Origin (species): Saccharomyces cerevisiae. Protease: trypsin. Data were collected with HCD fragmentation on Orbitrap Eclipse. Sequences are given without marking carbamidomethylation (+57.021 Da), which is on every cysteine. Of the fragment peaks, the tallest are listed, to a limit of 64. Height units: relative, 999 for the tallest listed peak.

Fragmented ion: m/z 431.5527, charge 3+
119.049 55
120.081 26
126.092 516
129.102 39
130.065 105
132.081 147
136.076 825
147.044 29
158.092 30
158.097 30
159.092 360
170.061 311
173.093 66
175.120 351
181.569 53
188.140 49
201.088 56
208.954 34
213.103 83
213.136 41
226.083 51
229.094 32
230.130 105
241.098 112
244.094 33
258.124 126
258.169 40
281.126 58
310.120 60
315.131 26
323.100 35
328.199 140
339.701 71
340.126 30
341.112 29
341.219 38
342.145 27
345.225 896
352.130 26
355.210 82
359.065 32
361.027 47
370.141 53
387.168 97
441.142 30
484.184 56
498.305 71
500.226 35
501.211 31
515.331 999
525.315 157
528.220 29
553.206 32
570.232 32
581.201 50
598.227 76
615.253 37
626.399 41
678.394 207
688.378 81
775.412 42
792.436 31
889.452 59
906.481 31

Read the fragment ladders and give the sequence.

The neutral mass calculated from the precursor m/z 431.5527 and charge 3+ is 1291.636 Da.

y ladder, starting at 19.018 for water plus a proton, read from the C-terminus:
y1 175.120: +156.102 = R
y(n) 345.225: +170.105 = possibly A + V, or G + L/I
y(n) 515.331: +170.106 = possibly A + V, or G + L/I
y(n) 678.394: +163.063 = Y
y(n) 792.436: +114.042 = N
y(n) 906.481: +114.045 = N
What is left from the last y ion to MH+: 386.16 = an unread stretch

In the b series, reading runs from the N-terminus and begins at a proton (1.007):
b2 258.124: +257.117 = possibly A + W, or E + Q
b3 387.168: +129.044 = E
b4 501.211: +114.043 = N
b5 615.253: +114.042 = N

Result: <257.117>ENNY<170.106><170.105>R, incomplete where a mass is shown.

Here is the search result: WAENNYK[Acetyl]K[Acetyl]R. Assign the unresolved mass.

Gap 257.117 -> WA (257.116)
Gap 170.106 -> K[Acetyl] (170.106)
Gap 170.105 -> K[Acetyl] (170.106)
Its calculated mass is 1291.631 Da, and the precursor gives 1291.636.

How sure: 90%
Fragment assignments: 126.092 imm. K(ac)-NH3; 136.076 imm. Y; 158.092 y1-NH3; 159.092 imm. W; 173.093 internal AE-CO; 175.120 y1; 201.088 internal AE; 226.083 internal EN-H2O; 229.094 internal NN; 230.130 a2; 244.094 internal EN; 258.124 b2; 258.169 y3++; 315.131 internal AEN; 328.199 y2-NH3; 339.701 y4++; 341.219 internal K[Acetyl]K[Acetyl]; 345.225 y2; 387.168 b3; 484.184 b4-NH3; 498.305 y3-NH3; 501.211 b4; 515.331 y3; 598.227 b5-NH3; 615.253 b5; 678.394 y4; 775.412 y5-NH3; 792.436 y5; 889.452 y6-NH3; 906.481 y6